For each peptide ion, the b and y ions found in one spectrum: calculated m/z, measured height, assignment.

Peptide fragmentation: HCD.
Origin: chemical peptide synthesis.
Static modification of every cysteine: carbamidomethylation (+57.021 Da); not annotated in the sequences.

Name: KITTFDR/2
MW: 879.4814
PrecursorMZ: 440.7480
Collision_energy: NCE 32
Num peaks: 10
175.119 20 y1
242.186 5 b2
290.146 1 y2
343.234 1 b3
437.214 4 y3
444.282 1 b4
538.262 13 y4
639.310 100 y5
706.377 1 b6
752.394 44 y6

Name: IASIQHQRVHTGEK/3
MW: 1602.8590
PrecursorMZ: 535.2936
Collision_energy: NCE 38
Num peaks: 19
147.113 21 y1
185.128 38 b2
272.160 12 b3
276.155 8 y2
333.177 28 y3
434.225 43 y4
477.759 7 y8++
546.289 34 y9++
571.283 16 y5
585.828 2 b10++
610.318 27 y10++
666.860 19 y11++
670.352 7 y6
710.376 88 y12++
745.895 100 y13++
826.453 16 y7
954.512 26 y8
1091.570 24 y9
1219.629 9 y10

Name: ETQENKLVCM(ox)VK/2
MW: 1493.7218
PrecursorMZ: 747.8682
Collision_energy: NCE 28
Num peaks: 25
147.113 40 y1
231.098 7 b2
246.181 31 y2
359.156 16 b3
393.217 24 y3
488.199 18 b4
551.763 8 b9++
553.247 100 y4
568.794 12 y9++
602.242 7 b5
625.281 12 b10++
632.823 64 y10++
652.316 69 y5
674.815 10 b11++
683.347 72 y11++
765.400 82 y6
843.421 33 b7
893.495 31 y7
942.489 37 b8
1007.538 50 y8
1102.520 9 b9
1136.580 34 y9
1249.555 8 b10
1264.639 10 y10
1348.624 12 b11

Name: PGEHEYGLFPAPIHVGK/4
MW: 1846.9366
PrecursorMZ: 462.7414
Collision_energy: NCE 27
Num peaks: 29
147.113 5 y1
204.134 4 y2
211.095 2 b4++
220.634 3 y4++
273.501 8 y8+++
275.616 5 b5++
303.203 7 y3
322.524 4 y9+++
325.703 54 y6++
357.148 3 b6++
361.221 3 y7++
385.659 9 b7++
409.748 38 y8++
421.183 5 b4
440.262 23 y4
442.201 48 b8++
483.282 14 y9++
515.735 85 b9++
550.226 7 b5
553.346 8 y5
564.261 8 b10++
599.780 7 b11++
650.398 100 y6
713.289 2 b6
721.436 12 y7
770.310 14 b7
818.488 13 y8
883.394 52 b8
1030.463 12 b9

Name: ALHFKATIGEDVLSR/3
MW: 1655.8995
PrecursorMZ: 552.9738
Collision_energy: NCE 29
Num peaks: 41
175.119 9 y1
185.128 9 b2
188.121 1 y3++
237.655 2 y4++
262.151 18 y2
295.169 1 y5++
299.179 1 b5++
322.187 35 b3
334.698 1 b6++
359.690 1 y6++
375.235 47 y3
385.221 13 b7++
388.201 1 y7++
441.763 12 b8++
444.743 5 y8++
469.256 10 b4
470.274 4 b9++
474.303 36 y4
495.267 1 y9++
534.795 6 b10++
589.330 54 y5
592.309 18 b11++
594.833 10 y11++
597.351 6 b5
641.843 3 b12++
668.367 29 y12++
698.385 4 b13++
718.373 20 y6
736.896 32 y13++
769.436 12 b7
775.394 100 y7
793.438 1 y14++
882.520 3 b8
888.479 11 y8
939.541 2 b9
989.526 5 y9
1060.563 8 y10
1068.584 1 b10
1183.611 2 b11
1188.658 4 y11
1335.727 1 y12

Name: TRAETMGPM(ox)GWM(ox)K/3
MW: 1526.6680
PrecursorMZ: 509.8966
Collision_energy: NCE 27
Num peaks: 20
147.113 18 y1
280.145 2 b5++
294.148 10 y2
345.666 2 b6++
374.176 10 b7++
391.172 100 y6++
419.683 74 y7++
422.703 2 b8++
458.236 17 b4
480.228 3 y3
485.203 6 y8++
496.220 3 b9++
537.249 36 y4
559.283 88 b5
684.284 19 y5
690.324 60 b6
747.345 87 b7
781.337 38 y6
838.359 49 y7
969.399 2 y8

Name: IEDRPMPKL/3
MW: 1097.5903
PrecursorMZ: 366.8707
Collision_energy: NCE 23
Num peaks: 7
132.102 9 y1
243.134 4 b2
357.250 6 y3
371.226 5 y6++
428.739 26 y7++
484.255 11 b8++
493.260 100 y8++